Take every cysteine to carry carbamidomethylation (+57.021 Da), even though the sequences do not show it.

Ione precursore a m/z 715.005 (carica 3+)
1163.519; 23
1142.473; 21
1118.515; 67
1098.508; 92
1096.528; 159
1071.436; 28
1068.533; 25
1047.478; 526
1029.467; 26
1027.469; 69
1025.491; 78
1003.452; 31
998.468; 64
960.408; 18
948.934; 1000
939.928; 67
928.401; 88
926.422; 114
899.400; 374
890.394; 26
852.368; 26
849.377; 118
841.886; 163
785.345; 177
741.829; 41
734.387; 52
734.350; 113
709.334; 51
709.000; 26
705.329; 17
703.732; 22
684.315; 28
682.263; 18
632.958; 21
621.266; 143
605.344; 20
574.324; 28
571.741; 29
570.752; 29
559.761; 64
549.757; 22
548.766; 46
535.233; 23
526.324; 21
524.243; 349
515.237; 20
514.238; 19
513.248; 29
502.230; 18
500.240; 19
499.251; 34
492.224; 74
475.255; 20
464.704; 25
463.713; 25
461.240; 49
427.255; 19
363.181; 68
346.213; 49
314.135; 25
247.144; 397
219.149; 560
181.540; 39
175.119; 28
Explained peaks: y17++ 948.934, a2 219.149, y9 1047.478, b2 247.144, y16++ 899.400, y9++ 524.243, y14++ 785.345, y15++ 841.886, b10 1096.528, y5 621.266, y7 849.377, b8 926.422, y6 734.350, b9 1025.491, y4 492.224, y3 363.181, y10 1118.515, y17-H2O++ 939.928, y18++ 998.468, y10++ 559.761, p-NH3+++ 709.334, b3 346.213, b4 461.240, y13++ 741.829, y1 175.119, b5 574.324, y16-H2O++ 890.394, y9-H2O 1029.467, p-H2O+++ 709.000, a10 1068.533, int PTD 314.135, y17+++ 632.958, y9-H2O++ 515.237, int VVDL 427.255
Sequences that fit:
  FVVDLSDQVAPTDIEEGMR with a sodium ion in place of a proton (+21.982 Da) (unlocalised), fairly confident, 90%
Protein's organism: Homo sapiens | Observed mass: 2141.993 Da

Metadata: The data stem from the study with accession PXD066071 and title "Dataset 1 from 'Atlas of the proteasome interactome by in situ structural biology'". The sample comes from Homo sapiens. Sample details: treatment: in situ SDA crosslinking with UV; fraction: SEC fraction 6. Digestion protease: trypsin. Source instrument: Orbitrap Eclipse.